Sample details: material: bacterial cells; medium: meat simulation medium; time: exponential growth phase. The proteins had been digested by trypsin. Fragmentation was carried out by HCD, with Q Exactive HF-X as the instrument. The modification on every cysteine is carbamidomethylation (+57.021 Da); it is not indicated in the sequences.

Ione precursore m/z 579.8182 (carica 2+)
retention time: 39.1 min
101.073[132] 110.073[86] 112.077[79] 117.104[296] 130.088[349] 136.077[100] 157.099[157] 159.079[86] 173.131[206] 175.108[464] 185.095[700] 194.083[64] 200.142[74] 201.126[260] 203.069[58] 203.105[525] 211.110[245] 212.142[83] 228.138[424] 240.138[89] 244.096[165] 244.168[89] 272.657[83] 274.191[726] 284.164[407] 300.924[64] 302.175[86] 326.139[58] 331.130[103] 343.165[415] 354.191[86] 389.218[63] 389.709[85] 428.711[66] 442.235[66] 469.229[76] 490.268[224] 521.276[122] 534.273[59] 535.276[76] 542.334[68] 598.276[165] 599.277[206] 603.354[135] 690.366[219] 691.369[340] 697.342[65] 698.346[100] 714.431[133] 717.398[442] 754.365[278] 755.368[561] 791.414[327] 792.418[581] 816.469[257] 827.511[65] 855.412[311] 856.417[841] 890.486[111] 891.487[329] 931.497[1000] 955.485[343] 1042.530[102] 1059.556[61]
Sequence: VQDVNITDVR (prob. 0.99)
Theoretical neutral mass: 1157.6041 Da | Share of listed intensity explained: 31% | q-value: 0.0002 | Taxon: Carnobacterium maltaromaticum | Neutral mass: 1157.622 Da | Order not fixed by the main ion series: V9-R10
Assigned peaks: 101.073 is Q immonium | 200.142 is a2 | 211.110 is b2-17 | 228.138 is b2 | 274.191 is y2 | 326.139 is b3-17 | 343.165 is b3 | 389.218 is y3 | 442.235 is b4 | 490.268 is y4 | 521.276 is y9-18^2+ | 603.354 is y5 | 717.398 is y6 | 816.469 is y7 | 931.497 is y8 | 1042.530 is y9-17 | 1059.556 is y9